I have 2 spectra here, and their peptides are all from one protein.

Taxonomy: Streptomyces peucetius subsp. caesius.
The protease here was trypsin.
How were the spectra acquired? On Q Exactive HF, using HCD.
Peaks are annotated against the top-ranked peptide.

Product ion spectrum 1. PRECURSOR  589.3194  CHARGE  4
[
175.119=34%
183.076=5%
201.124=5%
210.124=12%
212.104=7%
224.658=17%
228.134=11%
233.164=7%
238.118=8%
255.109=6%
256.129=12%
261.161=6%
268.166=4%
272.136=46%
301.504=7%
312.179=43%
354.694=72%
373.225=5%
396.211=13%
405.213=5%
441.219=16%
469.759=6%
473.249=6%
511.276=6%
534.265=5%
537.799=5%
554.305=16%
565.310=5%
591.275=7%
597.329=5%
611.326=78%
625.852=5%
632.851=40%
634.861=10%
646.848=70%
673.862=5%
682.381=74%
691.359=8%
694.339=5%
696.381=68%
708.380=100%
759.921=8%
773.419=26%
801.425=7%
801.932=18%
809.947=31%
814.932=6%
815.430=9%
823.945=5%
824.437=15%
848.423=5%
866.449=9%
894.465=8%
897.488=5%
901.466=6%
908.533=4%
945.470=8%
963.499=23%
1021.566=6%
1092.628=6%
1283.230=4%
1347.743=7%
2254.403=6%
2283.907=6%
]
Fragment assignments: 708.38: y(6)+; 611.33: y(5)+; 354.69: y(6)++; 646.85: b(11)++; 696.38: b(12)++; 272.14: b(2)+; 312.18: y(2)+; 175.12: y(1)+; 773.42: b(14)++; 963.50: y(9)+; 554.31: y(4)+; 441.22: y(3)+; 396.21: y(7)-H2O++; 256.13: internal PGT; 866.45: y(8)+; 815.43: b(15)-NH3++; 238.12: internal PGT-H2O; 691.36: y(6)-NH3+; 473.25: y(9)-H2O++; 255.11: b(2)-NH3+; 469.76: b(8)++; 814.93: b(15)-H2O++; 511.28: internal ARPW; 405.21: y(7)++; 534.27: internal PGLEH; 823.95: b(15)++; 268.17: internal AVP
Leading candidate: RDPQTLARPWAVPGTPGLEHR (firm)

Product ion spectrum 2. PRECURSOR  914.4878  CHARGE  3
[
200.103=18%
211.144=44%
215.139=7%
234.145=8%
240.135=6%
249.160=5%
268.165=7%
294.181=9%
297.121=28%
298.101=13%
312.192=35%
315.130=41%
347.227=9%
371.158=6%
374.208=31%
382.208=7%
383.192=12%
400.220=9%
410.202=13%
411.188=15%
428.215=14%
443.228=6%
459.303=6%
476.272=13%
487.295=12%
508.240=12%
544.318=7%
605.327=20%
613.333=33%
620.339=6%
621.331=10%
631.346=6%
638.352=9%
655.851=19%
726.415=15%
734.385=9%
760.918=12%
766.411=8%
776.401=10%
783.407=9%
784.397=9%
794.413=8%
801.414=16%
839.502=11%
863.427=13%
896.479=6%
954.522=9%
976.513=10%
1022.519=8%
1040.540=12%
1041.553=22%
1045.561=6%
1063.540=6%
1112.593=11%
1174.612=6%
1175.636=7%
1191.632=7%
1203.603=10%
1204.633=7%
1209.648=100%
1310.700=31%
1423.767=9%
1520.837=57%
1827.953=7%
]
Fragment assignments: 1209.65: y(11)+; 1520.84: y(14)+; 211.14: internal LP; 315.13: b(3)+; 312.19: internal PIT; 613.33: y(5)+; 374.21: internal PLY; 1310.70: y(12)+; 297.12: b(3)-H2O+; 1041.55: y(9)+; 605.33: y(11)++; 655.85: y(12)++; 200.10: b(2)+; 801.41: b(7)+; 411.19: b(4)-NH3+; 726.42: y(6)+; 428.22: b(4)+; 298.10: b(3)-NH3+; 476.27: y(4)+; 410.20: b(4)-H2O+; 508.24: b(5)-NH3+; 487.30: internal LPLY; 1040.54: b(10)-H2O+; 760.92: y(14)++; 839.50: y(7)+; 1112.59: y(10)+; 621.33: b(6)-NH3+; 1203.60: b(11)-H2O+; 347.23: y(3)+; 954.52: y(8)+; 784.40: b(7)-NH3+; 783.41: b(7)-H2O+; 638.35: b(6)+; 400.22: a(4)+; 294.18: internal PIT-H2O; 1423.77: y(13)+; 234.15: y(2)+; 1191.63: y(11)-H2O+; 1827.95: y(17)+; 215.14: internal IT; 620.34: b(6)-H2O+; 631.35: internal PLYLGS; 896.48: b(8)-H2O+; 371.16: internal PASD
Leading candidate: QADLPLYLGSYPITPASDILHELSK (firm)

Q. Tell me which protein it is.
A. 2-oxoacid:acceptor oxidoreductase subunit alpha (OGH68_21405, A0ABY6I9T6).

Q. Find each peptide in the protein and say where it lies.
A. QADLPLYLGSYPITPASDILHELSK (284-308), RDPQTLARPWAVPGTPGLEHR (480-500).

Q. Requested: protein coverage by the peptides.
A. Covered: 46 of 648 residues = 7%.